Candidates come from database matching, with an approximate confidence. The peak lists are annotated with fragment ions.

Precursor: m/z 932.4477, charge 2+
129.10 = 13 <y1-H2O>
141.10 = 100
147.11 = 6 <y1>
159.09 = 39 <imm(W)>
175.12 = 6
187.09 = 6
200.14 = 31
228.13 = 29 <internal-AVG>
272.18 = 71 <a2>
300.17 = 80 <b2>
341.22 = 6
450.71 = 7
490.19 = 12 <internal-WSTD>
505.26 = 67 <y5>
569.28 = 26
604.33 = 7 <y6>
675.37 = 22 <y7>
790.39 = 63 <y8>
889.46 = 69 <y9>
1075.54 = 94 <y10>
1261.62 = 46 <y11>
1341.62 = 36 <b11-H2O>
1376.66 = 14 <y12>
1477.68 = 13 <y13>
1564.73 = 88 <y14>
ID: IWSTDWWVDAVGTAEK
Posterior probability: 99%
PTMs: none; Molecular formula: C87H122N20O26; Cleavages seen: 11 of 15; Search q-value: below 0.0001; Source protein: DNA helicase-related protein (PP_3691, Q88GN0); Location: 1936-1951; Species: Pseudomonas putida; Residues the ladder does not order: I1-W2, G12-E15

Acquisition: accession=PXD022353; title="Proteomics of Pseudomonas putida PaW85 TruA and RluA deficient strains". Source organism: Pseudomonas putida KT2440. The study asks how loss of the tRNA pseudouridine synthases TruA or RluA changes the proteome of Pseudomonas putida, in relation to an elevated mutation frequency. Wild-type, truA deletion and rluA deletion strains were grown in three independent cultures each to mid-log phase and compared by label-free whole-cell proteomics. Conditions of this sample: strain: PaW85 (KT2440 isogenic); material: whole cells; genotype: wild type; medium: M9 glucose + casamino acids; time: mid-log phase. Proteolysis was carried out with trypsin. The peptides were measured on LTQ Orbitrap XL.